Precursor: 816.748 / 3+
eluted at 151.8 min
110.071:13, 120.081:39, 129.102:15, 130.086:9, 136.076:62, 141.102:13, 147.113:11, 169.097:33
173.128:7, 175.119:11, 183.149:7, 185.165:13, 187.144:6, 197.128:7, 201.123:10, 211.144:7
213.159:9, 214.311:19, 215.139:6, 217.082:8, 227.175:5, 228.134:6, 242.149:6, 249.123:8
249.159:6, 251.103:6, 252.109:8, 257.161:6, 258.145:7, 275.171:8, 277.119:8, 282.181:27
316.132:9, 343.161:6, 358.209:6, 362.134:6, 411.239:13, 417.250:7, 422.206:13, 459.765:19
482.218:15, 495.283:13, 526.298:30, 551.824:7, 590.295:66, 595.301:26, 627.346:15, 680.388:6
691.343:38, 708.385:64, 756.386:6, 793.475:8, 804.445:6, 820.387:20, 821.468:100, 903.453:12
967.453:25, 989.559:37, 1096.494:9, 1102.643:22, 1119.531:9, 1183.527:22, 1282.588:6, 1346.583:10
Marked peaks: 147.113 y1 +K, 275.171 y2 +Q, 422.206 y3 +M[Oxidation], 590.295 y5 +PA, 691.343 y6 +T, 820.387 y7 +E, 967.453 y8 +F, 1096.494 y9 +E, 1183.527 y10 +S, 1346.583 y11 +Y, 252.109 b2 +HN, 482.218 b4 +MV, 595.301 b5 +L, 708.385 b6 +L, 821.468 b7 +L, 411.239 b7^2, 459.765 b8^2 +P, 989.559 b9 +A, 495.283 b9^2, 1102.643 b10 +L, 551.824 b10^2, 129.102 y1-H2O, 130.086 y1-NH3, 257.161 y2-H2O, 258.145 y2-NH3, 358.209 y3-CH4SO, 526.298 y5-CH4SO, 627.346 y6-CH4SO, 756.386 y7-CH4SO, 903.453 y8-CH4SO, 1119.531 y10-CH4SO, 1282.588 y11-CH4SO, 804.445 b7-NH3, 680.388 a6, 793.475 a7, 141.102 internal-PA-CO, 169.097 internal-PA, 183.149 internal-LP-CO, 185.165 internal-VL-CO, 211.144 internal-LP, 213.159 internal-VL, 217.082 internal-SE, 227.175 internal-LL, 249.123 internal-EF-CO, 251.103 internal-YS, 277.119 internal-EF, 282.181 internal-LPA, 316.132 internal-PAM[Oxidation], 110.071 immonium H, 120.081 immonium F, 136.076 immonium Y
Candidate peptides: {"HNMVLLLPALYSEFETPAM[Oxidation]QK": "confident, 99%"}
Elemental formula: C111H174N26O32S2 | Calculated mass: 2447.2229 Da | Explained intensity: 90% | Bonds covered: 17 of 20 | Order not fixed by the main ion series: H1-N2, M3-V4, P17-A18

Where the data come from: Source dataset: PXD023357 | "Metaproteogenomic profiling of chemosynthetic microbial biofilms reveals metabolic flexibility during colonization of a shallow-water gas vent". Experimental condition: organism: microbial mat metagenome (Epsilon- and Gammaproteobacteria); material: filamentous microbial biofilm; setting: shallow-water marine gas vent, about 3 m depth; extract: total protein, Laemmli buffer and urea, in-gel trypsin digest; method: label-free nanoLC-MS/MS, C18, Q Exactive HF, data-dependent acquisition. Cleaved with trypsin.